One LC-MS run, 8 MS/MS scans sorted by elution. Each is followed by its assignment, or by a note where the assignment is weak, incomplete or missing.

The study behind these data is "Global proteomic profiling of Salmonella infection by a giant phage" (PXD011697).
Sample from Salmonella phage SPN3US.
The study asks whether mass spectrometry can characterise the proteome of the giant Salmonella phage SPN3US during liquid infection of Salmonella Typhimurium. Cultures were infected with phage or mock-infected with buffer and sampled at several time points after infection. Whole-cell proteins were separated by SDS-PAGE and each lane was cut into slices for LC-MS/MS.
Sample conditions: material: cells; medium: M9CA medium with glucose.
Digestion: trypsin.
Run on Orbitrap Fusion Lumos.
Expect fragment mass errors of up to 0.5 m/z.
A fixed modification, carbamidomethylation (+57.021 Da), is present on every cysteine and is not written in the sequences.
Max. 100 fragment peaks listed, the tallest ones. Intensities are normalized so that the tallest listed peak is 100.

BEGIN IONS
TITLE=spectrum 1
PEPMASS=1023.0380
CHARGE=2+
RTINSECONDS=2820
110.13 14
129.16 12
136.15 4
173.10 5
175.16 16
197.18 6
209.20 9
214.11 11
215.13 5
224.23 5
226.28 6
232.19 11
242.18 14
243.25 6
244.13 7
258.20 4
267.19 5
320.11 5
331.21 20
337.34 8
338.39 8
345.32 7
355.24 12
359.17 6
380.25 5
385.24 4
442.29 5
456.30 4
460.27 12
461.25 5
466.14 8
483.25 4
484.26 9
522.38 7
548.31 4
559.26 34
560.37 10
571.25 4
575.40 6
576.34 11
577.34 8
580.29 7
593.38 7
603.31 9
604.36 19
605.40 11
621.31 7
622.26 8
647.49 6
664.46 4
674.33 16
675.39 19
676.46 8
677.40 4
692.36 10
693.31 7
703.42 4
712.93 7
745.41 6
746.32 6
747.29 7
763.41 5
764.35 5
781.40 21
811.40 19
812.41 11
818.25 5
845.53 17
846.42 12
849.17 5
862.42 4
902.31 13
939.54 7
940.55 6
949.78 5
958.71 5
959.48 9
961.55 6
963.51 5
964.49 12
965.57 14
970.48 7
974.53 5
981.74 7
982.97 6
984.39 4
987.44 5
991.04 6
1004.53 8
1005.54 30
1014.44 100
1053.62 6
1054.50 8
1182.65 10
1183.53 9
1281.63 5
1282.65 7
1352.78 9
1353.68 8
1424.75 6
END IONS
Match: QLLEHAAVENKHDVEVGR via the M+1 peak
Estimated confidence: 90%
Other contenders: QLLEHAAVEN[Deamidated]KHDVEVGR 5%
Elemental formula: C87H142N28O29
Labelled peaks for the leading candidate: 175.16 -> y1; 232.19 -> y2; 331.21 -> y3; 460.27 -> y4; 559.26 -> y5; 811.40 -> y7; 939.54 -> y8; 1053.62 -> y9; 1182.65 -> y10; 1281.63 -> y11; 1352.78 -> y12; 781.40 -> y14++; 902.31 -> y16++; 242.18 -> b2; 355.24 -> b3; 484.26 -> b4; 621.31 -> b5; 692.36 -> b6; 763.41 -> b7; 862.42 -> b8; 442.29 -> y4-H2O; 224.23 -> b2-H2O; 337.34 -> b3-H2O; 466.14 -> b4-H2O; 603.31 -> b5-H2O; 604.36 -> b5-NH3; 675.39 -> b6-NH3; 745.41 -> b7-H2O; 746.32 -> b7-NH3; 974.53 -> b9-NH3; 456.30 -> a4; 593.38 -> a5; 664.46 -> a6; 963.51 -> a9; 214.11 -> y2-H2O or a2; 674.33 -> y6 or b6-H2O; 845.53 -> b8-NH3 or y15++; 1014.44 -> precursor-NH3++; 110.13 -> Imm-H; 560.37 -> y5 isotope; 676.46 -> b6-NH3 isotope; 812.41 -> y7 isotope; 1183.53 -> y10 isotope

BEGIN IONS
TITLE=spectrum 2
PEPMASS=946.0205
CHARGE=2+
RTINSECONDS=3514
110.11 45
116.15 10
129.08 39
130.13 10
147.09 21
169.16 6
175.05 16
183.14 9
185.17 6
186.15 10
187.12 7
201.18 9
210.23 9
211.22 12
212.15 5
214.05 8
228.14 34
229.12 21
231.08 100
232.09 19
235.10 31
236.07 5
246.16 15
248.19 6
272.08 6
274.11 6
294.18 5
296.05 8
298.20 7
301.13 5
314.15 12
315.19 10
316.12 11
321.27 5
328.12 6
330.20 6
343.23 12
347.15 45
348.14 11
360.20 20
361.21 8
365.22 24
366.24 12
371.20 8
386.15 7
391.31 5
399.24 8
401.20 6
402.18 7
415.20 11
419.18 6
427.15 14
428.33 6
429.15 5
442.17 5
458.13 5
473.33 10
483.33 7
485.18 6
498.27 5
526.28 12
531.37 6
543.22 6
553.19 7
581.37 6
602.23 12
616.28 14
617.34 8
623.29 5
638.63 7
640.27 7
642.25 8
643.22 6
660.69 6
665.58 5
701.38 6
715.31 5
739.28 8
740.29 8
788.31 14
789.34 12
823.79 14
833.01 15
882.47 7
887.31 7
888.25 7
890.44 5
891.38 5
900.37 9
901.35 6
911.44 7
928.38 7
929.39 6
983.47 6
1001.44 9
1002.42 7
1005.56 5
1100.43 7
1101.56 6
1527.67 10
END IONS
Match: VKHPSEIVNVGDE[Methyl]INVK
Estimated confidence: 85%
Other contenders: VKHPSEIVNVGD[Methyl]EINVK 5%
Elemental formula: C83H139N23O27
Labelled peaks for the leading candidate: 147.09 -> y1; 246.16 -> y2; 360.20 -> y3; 473.33 -> y4; 616.28 -> y5; 788.31 -> y7; 1001.44 -> y9; 715.31 -> y13++; 228.14 -> b2; 365.22 -> b3; 890.44 -> b8; 129.08 -> y1-H2O; 343.23 -> y3-NH3; 983.47 -> y9-H2O; 210.23 -> b2-H2O; 211.22 -> b2-NH3; 347.15 -> b3-H2O; 531.37 -> b5-H2O; 110.11 -> Imm-H; 1002.42 -> y9 isotope

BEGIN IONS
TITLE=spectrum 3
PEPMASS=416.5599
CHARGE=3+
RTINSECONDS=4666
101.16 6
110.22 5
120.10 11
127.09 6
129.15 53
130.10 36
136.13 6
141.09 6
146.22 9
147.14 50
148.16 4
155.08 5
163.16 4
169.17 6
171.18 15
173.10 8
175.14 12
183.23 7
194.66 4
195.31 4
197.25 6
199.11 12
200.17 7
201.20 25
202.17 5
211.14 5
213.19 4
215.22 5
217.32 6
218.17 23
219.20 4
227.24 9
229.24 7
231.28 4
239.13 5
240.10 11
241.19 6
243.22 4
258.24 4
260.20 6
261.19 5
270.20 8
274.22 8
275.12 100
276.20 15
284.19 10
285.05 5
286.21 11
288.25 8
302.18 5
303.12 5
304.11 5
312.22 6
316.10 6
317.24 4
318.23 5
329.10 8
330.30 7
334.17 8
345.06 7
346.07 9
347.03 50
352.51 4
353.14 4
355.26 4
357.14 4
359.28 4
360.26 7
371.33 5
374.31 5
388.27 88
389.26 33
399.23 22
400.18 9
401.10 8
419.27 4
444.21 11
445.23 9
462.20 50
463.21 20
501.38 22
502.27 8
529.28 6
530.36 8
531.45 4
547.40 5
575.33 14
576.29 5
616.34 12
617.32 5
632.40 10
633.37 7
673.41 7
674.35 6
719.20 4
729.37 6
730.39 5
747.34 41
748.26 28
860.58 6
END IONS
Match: KW[Dioxidation]DLGDILGAK
Estimated confidence: 90%
Elemental formula: C56H90N14O18
Labelled peaks: 147.14 -> y1; 218.17 -> y2; 275.12 -> y3; 388.27 -> y4; 501.38 -> y5; 616.34 -> y6; 673.41 -> y7; 462.20 -> b3; 575.33 -> b4; 288.25 -> b4++; 632.40 -> b5; 747.34 -> b6; 129.15 -> y1-H2O; 201.20 -> y2-NH3; 444.21 -> b3-H2O; 101.16 -> a1; 389.26 -> y4 isotope; 463.21 -> b3 isotope; 502.27 -> y5 isotope; 576.29 -> b4 isotope; 617.32 -> y6 isotope

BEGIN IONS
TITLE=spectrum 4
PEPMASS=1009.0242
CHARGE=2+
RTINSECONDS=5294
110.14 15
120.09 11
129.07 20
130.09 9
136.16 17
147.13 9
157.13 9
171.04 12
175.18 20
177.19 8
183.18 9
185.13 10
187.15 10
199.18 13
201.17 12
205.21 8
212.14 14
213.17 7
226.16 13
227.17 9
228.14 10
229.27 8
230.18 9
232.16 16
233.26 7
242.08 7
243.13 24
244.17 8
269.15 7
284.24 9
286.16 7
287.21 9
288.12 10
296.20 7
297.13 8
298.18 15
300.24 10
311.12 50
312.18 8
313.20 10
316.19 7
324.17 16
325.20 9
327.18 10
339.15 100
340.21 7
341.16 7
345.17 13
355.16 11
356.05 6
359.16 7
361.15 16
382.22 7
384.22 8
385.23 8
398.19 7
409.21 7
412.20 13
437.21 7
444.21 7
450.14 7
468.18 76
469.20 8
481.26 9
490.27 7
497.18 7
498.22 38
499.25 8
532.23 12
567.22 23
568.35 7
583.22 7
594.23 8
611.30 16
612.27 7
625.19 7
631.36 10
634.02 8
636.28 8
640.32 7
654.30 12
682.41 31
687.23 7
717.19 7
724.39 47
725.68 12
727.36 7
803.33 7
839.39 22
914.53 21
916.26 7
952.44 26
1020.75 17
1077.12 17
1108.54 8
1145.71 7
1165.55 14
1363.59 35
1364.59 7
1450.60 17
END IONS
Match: no peptide assigned

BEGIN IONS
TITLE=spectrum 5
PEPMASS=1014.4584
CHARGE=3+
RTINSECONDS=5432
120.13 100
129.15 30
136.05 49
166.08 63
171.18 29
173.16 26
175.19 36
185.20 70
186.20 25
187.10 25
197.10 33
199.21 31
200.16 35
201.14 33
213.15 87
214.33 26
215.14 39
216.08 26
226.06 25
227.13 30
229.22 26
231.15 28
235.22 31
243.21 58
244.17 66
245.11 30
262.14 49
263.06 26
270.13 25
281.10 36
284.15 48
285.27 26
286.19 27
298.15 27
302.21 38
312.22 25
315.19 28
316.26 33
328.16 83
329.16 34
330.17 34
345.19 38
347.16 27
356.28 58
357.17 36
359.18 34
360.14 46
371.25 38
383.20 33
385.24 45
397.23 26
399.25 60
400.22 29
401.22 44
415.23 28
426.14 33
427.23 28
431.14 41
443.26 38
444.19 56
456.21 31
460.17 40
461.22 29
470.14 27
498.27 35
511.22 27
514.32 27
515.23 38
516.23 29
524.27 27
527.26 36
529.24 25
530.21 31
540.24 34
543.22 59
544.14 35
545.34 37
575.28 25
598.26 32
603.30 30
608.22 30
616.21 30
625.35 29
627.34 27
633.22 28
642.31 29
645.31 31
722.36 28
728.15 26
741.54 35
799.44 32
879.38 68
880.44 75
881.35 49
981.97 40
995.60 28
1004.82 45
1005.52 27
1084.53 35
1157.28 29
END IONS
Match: ELLLSNQNATPDFAVDDSEGVAETNEDF via the M+1 peak
Estimated confidence: 80%
Labelled peaks: 166.08 -> y1; 281.10 -> y2; 524.27 -> y4; 625.35 -> y5; 243.21 -> b2; 356.28 -> b3; 1084.53 -> b10; 215.14 -> a2; 328.16 -> a3; 120.13 -> Imm-F

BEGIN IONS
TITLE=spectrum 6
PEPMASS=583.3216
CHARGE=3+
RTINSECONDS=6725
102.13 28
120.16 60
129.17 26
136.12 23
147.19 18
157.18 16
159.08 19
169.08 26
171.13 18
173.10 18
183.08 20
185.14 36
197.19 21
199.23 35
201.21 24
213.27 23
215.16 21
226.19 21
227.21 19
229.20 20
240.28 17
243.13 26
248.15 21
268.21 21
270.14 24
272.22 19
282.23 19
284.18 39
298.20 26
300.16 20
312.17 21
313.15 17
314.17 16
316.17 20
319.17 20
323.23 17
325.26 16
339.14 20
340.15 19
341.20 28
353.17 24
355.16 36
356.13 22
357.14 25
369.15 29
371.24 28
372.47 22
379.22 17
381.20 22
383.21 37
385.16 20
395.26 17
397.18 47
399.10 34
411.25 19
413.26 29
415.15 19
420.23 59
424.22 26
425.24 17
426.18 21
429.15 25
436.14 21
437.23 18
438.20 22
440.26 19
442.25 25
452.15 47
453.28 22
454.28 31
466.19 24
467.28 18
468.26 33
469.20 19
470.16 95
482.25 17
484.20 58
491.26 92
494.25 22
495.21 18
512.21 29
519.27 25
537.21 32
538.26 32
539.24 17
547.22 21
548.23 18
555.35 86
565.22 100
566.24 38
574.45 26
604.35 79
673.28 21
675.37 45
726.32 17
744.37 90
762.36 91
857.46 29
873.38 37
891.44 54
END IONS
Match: [Delta:H(2)C(2)]-EKIFEALESALATATK
Estimated confidence: 70%
Labelled peaks: 147.19 -> y1; 248.15 -> y2; 319.17 -> y3; 420.23 -> y4; 491.26 -> y5; 604.35 -> y6; 675.37 -> y7; 762.36 -> y8; 891.44 -> y9; 284.18 -> b2; 397.18 -> b3; 199.23 -> b3++; 673.28 -> b5; 744.37 -> b6; 857.46 -> b7; 537.21 -> b9++; 379.22 -> b3-H2O; 726.32 -> b6-H2O; 120.16 -> Imm-F

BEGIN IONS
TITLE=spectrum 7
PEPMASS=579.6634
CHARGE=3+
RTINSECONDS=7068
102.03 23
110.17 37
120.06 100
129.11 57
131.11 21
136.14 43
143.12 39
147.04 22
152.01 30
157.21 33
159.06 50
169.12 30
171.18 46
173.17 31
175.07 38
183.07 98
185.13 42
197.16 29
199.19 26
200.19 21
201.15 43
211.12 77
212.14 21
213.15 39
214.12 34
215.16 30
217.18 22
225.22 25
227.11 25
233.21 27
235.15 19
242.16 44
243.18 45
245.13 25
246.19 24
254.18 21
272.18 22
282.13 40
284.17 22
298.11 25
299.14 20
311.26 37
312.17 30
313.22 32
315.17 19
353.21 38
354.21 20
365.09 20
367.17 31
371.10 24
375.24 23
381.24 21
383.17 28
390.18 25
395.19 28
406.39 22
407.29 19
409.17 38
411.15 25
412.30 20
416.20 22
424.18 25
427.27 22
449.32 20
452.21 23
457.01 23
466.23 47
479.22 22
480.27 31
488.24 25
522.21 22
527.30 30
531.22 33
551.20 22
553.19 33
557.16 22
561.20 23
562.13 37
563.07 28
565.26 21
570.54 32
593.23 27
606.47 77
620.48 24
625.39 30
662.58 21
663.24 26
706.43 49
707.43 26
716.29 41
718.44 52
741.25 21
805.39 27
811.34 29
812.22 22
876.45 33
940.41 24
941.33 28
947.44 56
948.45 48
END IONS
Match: LGLQISALEADHISLR via the M+1 peak
Estimated confidence: 99%
Elemental formula: C76H130N22O24
Labelled peaks: 175.07 -> y1; 375.24 -> y3; 488.24 -> y4; 625.39 -> y5; 811.34 -> y7; 406.39 -> y7++; 940.41 -> y8; 527.30 -> y9++; 606.47 -> y11++; 663.24 -> y12++; 171.18 -> b2; 284.17 -> b3; 395.19 -> b4-NH3; 143.12 -> a2; 110.17 -> Imm-H

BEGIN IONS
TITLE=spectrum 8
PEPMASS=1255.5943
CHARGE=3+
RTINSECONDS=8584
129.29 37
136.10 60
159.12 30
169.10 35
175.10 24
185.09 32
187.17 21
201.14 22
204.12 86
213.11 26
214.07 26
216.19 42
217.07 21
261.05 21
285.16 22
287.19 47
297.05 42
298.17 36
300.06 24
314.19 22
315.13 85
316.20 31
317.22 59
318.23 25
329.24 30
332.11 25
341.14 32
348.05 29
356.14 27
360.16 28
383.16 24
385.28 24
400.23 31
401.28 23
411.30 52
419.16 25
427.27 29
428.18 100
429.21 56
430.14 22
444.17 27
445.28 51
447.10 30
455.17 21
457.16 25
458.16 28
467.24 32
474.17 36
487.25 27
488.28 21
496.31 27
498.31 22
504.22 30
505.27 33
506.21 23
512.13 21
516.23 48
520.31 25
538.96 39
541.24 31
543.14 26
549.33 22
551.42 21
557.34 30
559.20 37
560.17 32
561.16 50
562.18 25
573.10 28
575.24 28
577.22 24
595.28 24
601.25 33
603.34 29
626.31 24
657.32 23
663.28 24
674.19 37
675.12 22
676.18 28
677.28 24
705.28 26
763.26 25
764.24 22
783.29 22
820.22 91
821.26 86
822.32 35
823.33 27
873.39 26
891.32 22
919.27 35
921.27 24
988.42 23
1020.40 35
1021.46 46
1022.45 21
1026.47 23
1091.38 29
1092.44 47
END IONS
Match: NTVLMPSYVNIGAYVDEGTM[Oxidation]VDTWATVGSCAQIGK via the M+1 peak
Estimated confidence: 70%
Other contenders: NTVLMPSYVN[Deamidated]IGAYVDEGTM[Oxidation]VDTWATVGSCAQIGK 5%
Labelled peaks for the leading candidate: 204.12 -> y2; 317.22 -> y3; 445.28 -> y4; 516.23 -> y5; 676.18 -> y6; 763.26 -> y7; 820.22 -> y8; 919.27 -> y9; 1020.40 -> y10; 216.19 -> b2; 315.13 -> b3; 428.18 -> b4; 559.20 -> b5; 541.24 -> b5-H2O; 988.42 -> b9-NH3; 287.19 -> a3; 136.10 -> Imm-Y; 159.12 -> Imm-W